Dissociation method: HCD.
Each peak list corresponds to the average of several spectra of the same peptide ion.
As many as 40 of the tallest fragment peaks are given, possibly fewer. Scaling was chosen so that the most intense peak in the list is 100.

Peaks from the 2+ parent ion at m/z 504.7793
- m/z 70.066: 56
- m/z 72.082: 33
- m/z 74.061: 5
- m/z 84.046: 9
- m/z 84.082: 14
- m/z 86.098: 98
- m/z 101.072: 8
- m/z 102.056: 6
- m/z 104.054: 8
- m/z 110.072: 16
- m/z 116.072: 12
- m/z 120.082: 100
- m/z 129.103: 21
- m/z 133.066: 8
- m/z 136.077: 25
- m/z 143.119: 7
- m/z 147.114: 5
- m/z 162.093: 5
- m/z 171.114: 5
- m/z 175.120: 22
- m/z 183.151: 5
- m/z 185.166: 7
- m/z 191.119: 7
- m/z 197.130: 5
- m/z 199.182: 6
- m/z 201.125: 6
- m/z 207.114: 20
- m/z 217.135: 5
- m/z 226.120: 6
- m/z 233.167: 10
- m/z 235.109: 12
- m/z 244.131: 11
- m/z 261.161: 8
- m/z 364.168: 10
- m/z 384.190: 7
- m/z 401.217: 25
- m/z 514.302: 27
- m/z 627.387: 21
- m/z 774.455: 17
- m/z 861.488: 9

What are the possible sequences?
1. FSFIIPER [99%]

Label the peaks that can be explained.
ion	m/z
y1	175.12
y3	401.22
y4	514.30
y5	627.39
y6	774.46
y7	861.49
b2	235.11
y3-17	384.19
b3-18	364.17
a2	207.11
int FI-28	233.17
int FI	261.16
immonium P	70.07
immonium E-18	84.05
immonium L/I	86.10
immonium E	102.06
immonium F	120.08

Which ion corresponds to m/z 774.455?
That's y6 at m/z 774.455, in other words the last 6 residues (FIIPER), charge 1+.